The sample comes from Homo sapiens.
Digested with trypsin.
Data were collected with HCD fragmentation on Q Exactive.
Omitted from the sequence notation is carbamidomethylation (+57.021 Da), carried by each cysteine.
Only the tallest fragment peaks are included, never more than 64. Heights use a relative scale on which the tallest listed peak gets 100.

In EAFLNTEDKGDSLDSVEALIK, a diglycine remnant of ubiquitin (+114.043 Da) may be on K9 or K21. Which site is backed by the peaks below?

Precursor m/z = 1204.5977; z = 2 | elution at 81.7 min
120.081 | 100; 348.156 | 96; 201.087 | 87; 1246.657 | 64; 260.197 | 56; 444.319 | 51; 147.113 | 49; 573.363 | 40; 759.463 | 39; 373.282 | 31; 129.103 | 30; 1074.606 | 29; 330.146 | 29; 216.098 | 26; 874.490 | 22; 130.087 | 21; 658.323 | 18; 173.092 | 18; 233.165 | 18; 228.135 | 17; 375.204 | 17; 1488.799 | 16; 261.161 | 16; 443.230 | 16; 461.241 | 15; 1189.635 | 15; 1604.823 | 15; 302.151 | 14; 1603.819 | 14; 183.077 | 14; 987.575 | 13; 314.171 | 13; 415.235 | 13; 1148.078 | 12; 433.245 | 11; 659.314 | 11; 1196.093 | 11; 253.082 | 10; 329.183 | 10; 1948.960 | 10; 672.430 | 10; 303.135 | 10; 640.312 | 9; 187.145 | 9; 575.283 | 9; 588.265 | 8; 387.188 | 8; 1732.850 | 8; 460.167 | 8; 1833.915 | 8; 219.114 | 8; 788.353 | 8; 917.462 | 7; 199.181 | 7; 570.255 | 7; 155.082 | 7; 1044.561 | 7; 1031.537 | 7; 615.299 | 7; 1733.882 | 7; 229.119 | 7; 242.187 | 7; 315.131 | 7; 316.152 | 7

Site: K9. Peptide: EAFLNTEDK[GG]GDSLDSVEALIK. A modification at K9 accounts for y2 at 260.197, y4 at 444.319 and y12 at 1246.657, whereas one at K21 does not.

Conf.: very strong
What each peak is: 147.113 [y1], 260.197 [y2], 373.282 [y3], 444.319 [y4], 573.363 [y5], 672.430 [y6], 759.463 [y7], 874.490 [y8], 987.575 [y9], 1074.606 [y10], 1189.635 [y11], 1246.657 [y12], 1488.799 [y13], 1603.819 [y14], 1732.850 [y15], 1833.915 [y16], 917.462 [y16++], 201.087 [b2], 348.156 [b3], 461.241 [b4], 575.283 [b5], 129.103 [y1-H2O], 130.087 [y1-NH3], 242.187 [y2-H2O], 183.077 [b2-H2O], 330.146 [b3-H2O], 443.230 [b4-H2O], 658.323 [b6-H2O], 788.353 [b7-NH3], 173.092 [a2], 433.245 [a4], 1196.093 [p-NH3++], 216.098 [int NT], 219.114 [int AF], 228.135 [int LN], 229.119 [int LD], 233.165 [int FL-CO], 261.161 [int FL], 314.171 [int EAL], 316.152 [int DSL], 329.183 [int LNT], 375.204 [int FLN], 387.188 [int SVEA], 460.167 [int NTED], 588.265 [int TEDK[GG]], 120.081 [imm(F)], 1604.823 [y14 M+1]